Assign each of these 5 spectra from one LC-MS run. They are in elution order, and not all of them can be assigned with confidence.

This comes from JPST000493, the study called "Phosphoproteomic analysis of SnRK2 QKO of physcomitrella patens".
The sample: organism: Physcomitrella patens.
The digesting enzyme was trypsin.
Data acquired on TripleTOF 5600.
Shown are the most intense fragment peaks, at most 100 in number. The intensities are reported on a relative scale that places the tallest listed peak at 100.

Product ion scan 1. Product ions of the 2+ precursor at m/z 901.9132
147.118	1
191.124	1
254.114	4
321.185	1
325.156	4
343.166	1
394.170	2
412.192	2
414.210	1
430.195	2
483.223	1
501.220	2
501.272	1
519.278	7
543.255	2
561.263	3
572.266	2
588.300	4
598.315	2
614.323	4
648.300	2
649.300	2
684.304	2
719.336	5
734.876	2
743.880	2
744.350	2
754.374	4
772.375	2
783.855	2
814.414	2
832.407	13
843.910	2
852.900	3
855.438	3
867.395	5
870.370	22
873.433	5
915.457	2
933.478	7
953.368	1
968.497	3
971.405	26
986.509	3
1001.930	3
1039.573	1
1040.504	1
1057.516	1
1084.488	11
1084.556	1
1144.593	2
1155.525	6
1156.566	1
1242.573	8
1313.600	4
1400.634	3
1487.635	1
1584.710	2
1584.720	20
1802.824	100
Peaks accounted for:
| m/z | ion |
|---|---|
| 519.28 | y5+ |
| 870.37 | y8+ |
| 971.41 | y9+ |
| 1084.49 | y10+ |
| 1155.53 | y11+ |
| 1242.57 | y12+ |
| 1313.60 | y13+ |
| 1400.63 | y14+ |
| 1487.64 | y15+ |
| 744.35 | y15++ |
| 1584.72 | y16+ |
| 561.26 | b6+ |
| 648.30 | b7+ |
| 719.34 | b8+ |
| 832.41 | b9+ |
| 933.48 | b10+ |
| 501.27 | y5-H2O+ |
| 588.30 | y6-H3PO4+ |
| 772.38 | y8-H3PO4+ |
| 873.43 | y9-H3PO4+ |
| 986.51 | y10-H3PO4+ |
| 1144.59 | y12-H3PO4+ |
| 743.88 | y16-H3PO4++ |
| 783.86 | y16-H2O++ |
| 543.26 | b6-H2O+ |
| 814.41 | b9-H2O+ |
| 915.46 | b10-H2O+ |
| 1802.82 | parent+ |
| 430.20 | PSSAS internal |
Possible sequences:
1. AFPSSASAITPSS(+79.97)PTSSK 95%
Mods: phosphorylation on S13
Calculated monoisotopic mass: 1801.8135 Da
Intensity explained: 80%

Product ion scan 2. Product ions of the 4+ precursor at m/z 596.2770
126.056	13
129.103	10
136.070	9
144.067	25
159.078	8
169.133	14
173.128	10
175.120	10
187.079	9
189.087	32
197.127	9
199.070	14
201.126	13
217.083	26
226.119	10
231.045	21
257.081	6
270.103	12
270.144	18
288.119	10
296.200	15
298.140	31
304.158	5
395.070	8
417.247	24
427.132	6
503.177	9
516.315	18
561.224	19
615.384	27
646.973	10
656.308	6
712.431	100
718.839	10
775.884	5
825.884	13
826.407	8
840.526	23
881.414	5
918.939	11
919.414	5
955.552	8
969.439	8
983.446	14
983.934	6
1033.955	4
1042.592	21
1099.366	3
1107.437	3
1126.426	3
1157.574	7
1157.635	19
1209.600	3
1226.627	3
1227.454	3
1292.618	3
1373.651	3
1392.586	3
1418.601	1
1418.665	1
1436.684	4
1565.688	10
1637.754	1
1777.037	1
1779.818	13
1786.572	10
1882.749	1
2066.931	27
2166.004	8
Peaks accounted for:
| m/z | ion |
|---|---|
| 175.12 | y1+ |
| 304.16 | y2+ |
| 417.25 | y3+ |
| 516.32 | y4+ |
| 615.38 | y5+ |
| 712.43 | y6+ |
| 840.53 | y7+ |
| 955.55 | y8+ |
| 1042.59 | y9+ |
| 1157.64 | y10+ |
| 1565.69 | y11+ |
| 1779.82 | y13+ |
| 983.45 | y15++ |
| 2066.93 | y16+ |
| 1033.96 | y16++ |
| 2166.00 | y17+ |
| 217.08 | b2+ |
| 881.41 | y13-H2O++ |
| 199.07 | b2-H2O+ |
| 298.14 | b3-H2O+ |
| 189.09 | a2+ |
| 159.08 | TG internal |
| 169.13 | PV-CO internal |
| 197.13 | PV internal |
| 288.12 | TGE internal |
Possible sequences:
1. DTVTGETLC(+305.07)DSDKPVVLER 85%
Mods: glutathionylation on C9
Calculated monoisotopic mass: 2381.0727 Da
Intensity explained: 58%

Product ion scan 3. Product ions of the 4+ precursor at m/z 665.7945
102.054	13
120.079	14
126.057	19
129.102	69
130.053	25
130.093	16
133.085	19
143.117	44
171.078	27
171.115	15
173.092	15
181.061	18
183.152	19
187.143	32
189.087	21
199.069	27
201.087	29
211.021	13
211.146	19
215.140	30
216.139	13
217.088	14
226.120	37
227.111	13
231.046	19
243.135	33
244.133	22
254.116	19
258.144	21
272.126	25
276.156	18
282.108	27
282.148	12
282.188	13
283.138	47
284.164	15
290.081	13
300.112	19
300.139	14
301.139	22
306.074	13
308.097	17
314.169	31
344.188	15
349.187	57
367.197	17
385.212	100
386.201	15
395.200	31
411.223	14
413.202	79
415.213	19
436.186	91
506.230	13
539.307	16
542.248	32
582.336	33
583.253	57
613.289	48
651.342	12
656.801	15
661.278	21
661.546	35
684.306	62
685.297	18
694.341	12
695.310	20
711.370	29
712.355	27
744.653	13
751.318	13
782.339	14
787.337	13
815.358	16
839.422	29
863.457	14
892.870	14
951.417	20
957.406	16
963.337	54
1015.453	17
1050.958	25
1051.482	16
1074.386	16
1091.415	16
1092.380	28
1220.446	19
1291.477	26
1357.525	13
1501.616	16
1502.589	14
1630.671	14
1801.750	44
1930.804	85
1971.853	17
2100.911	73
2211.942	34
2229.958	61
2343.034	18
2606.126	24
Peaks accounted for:
| m/z | ion |
|---|---|
| 276.16 | y2+ |
| 436.19 | y3+ |
| 583.25 | y4+ |
| 684.31 | y5+ |
| 1092.38 | y6+ |
| 1220.45 | y7+ |
| 1630.67 | y11+ |
| 1930.80 | y14+ |
| 1015.45 | y15++ |
| 2100.91 | y16+ |
| 1050.96 | y16++ |
| 2229.96 | y17+ |
| 2343.03 | y18+ |
| 815.36 | y19+++ |
| 129.10 | y1-H2O+ |
| 258.14 | y2-H2O+ |
| 1074.39 | y6-H2O+ |
| 957.41 | y14-NH3++ |
| 2211.94 | y17-H2O+ |
| 199.07 | b2-H2O+ |
| 413.20 | b4-H2O+ |
| 542.25 | b5-H2O+ |
| 613.29 | b6-H2O+ |
| 712.36 | b7-H2O+ |
| 102.05 | a1+ |
| 189.09 | a2+ |
| 661.55 | parent-NH3++++ |
| 272.13 | VGD internal |
| 411.22 | PLAE internal |
| 120.08 | immonium F |
Possible sequences:
1. ESTLEAVGDKPLAEQC(+305.07)TFC(+57.02)EK 90%
Mods: glutathionylation on C16 and carbamidomethylation on C19
Calculated monoisotopic mass: 2659.1452 Da
Intensity explained: 41%

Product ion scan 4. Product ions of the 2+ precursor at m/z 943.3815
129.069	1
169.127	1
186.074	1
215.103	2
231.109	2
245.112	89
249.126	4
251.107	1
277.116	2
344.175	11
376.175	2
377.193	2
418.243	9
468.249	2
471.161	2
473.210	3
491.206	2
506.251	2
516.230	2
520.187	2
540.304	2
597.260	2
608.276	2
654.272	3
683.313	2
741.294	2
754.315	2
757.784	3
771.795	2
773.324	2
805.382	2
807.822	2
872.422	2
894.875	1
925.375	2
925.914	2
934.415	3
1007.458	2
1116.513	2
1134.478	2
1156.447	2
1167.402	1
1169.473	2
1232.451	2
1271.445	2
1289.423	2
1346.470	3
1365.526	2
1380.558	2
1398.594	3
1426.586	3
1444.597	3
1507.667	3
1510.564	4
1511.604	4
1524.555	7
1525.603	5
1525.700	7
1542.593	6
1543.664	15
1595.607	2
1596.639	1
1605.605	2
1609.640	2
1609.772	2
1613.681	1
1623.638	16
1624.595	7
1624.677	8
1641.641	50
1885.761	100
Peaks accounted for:
| m/z | ion |
|---|---|
| 245.11 | y2+ |
| 344.18 | y3+ |
| 540.30 | y5+ |
| 1510.56 | y13+ |
| 1609.64 | y14+ |
| 277.12 | b2+ |
| 491.21 | b4+ |
| 654.27 | b5+ |
| 1289.42 | b10+ |
| 1346.47 | b11+ |
| 1542.59 | b13+ |
| 771.80 | b13++ |
| 1641.64 | b14+ |
| 473.21 | b4-H2O+ |
| 1271.45 | b10-H2O+ |
| 1444.60 | b13-H3PO4+ |
| 1524.56 | b13-H2O+ |
| 1543.66 | b14-H3PO4+ |
| 1623.64 | b14-H2O+ |
| 249.13 | a2+ |
| 215.10 | VD internal |
Possible sequences:
1. EFVDYSS(+79.97)EHDGPVVPE 50%
2. EFVDYS(+79.97)SEHDGPVVPE 45%

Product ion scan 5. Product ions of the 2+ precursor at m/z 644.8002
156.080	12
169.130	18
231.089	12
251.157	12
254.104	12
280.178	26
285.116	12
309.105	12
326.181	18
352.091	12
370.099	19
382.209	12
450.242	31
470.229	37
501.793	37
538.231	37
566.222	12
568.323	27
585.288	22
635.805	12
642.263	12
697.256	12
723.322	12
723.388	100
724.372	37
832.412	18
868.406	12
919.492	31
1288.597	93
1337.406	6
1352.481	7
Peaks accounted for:
| m/z | ion |
|---|---|
| 470.23 | y4+ |
| 723.39 | y7+ |
| 919.49 | y9+ |
| 370.10 | b3+ |
| 566.22 | b5+ |
| 352.09 | b3-H2O+ |
| 635.81 | parent-H2O++ |
Possible sequences:
1. S(+79.97)TTPVPGVSNLH 35%
2. ST(+79.97)TPVPGVSNLH 10%
3. STT(+79.97)PVPGVSNLH 10%